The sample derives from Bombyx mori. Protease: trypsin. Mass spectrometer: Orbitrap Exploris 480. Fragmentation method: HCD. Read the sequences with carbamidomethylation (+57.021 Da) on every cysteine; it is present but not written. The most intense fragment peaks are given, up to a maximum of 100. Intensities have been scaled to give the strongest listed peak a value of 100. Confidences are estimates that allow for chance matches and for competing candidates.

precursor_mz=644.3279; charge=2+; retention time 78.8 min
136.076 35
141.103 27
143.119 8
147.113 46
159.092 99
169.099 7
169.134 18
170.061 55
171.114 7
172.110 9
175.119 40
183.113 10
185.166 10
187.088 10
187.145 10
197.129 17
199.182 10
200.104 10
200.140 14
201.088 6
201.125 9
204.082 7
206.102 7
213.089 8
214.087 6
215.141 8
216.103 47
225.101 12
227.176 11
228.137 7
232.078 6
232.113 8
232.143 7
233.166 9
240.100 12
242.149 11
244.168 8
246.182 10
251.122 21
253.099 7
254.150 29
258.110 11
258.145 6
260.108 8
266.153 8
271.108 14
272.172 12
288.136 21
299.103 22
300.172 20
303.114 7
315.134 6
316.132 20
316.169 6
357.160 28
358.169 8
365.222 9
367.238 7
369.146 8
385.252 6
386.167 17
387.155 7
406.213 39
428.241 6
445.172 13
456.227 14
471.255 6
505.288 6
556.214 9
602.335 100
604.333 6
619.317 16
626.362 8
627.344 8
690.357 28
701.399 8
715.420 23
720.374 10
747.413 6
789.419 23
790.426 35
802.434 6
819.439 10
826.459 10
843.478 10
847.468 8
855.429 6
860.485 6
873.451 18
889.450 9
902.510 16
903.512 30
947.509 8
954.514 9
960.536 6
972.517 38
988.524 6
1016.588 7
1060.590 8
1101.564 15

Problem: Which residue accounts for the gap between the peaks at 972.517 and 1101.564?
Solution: They sit 129.047 apart, and that matches glutamate (E) (residue mass 129.043).

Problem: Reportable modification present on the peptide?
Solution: No, none to report.

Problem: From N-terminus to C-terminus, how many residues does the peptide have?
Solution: Number of residues: 10.

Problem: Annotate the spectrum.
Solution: 147.113 = y1 | 159.092 = imm W | 246.182 = y2 | 288.136 = a2 | 316.132 = b2 | 357.160 = internal PVC | 387.155 = internal EEQ | 406.213 = y3 | 445.172 = b3 | 456.227 = internal PVCV | 602.335 = y5 | 715.420 = y6 | 826.459 = y7-NH3 | 843.478 = y7 | 954.514 = y8-H2O | 972.517 = y8 | 1101.564 = y9

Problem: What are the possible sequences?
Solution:
  WEEQLPVCVK 0.99

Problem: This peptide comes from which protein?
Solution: Scavenger receptor type C (SCR-C, B5BSX6), residues 67 to 76; it is shared, with other genes numbering 1.

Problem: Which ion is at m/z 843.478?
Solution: m/z 843.478, ion y7, the last 7 residues (QLPVCVK), charge 1+.

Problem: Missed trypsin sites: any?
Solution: No missed cleavages.

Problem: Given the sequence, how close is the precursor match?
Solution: The expected m/z is 644.3237, making the error +6.5 ppm.